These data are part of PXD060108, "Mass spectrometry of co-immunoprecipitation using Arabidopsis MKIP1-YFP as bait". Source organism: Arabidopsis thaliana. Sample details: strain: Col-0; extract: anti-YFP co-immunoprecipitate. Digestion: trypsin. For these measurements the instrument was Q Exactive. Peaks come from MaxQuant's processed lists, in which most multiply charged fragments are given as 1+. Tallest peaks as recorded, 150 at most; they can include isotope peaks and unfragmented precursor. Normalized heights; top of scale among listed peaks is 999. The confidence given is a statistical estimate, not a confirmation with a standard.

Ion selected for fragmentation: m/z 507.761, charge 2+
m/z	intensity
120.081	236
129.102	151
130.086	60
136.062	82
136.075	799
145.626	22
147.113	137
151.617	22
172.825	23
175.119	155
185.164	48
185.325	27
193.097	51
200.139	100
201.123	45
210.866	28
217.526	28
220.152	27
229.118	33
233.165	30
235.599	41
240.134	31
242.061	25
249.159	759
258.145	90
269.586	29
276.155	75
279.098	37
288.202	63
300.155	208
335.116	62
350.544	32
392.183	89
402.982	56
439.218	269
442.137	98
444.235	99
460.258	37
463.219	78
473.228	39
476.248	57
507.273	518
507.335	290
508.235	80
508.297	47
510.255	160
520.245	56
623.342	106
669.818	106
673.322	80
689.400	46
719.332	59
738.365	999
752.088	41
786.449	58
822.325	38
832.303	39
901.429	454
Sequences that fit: {"IYDLAYEK": "99%"}
PTMs: none | Chemical formula: C48H71N9O15 | Calculated mass: 1013.5070 Da | Explained intensity: 60% | Bond coverage: 7 of 7 | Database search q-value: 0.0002 | Order taken from the database: none
Labelled peaks: 738.365 [y_6], 136.075 [immonium Y], 249.159 [a_2], 901.429 [y_7], 439.218 [y_3], 300.155 [internal DLA], 510.255 [y_4], 129.102 [y_1-18], 147.113 [y_1], 623.342 [y_5], 258.145 [y_2-18], 392.183 [b_3], 463.219 [internal YDLA], 276.155 [y_2], 130.086 [y_1-17], 201.123 [internal DL-28], 279.098 [internal YD], 229.118 [internal DL]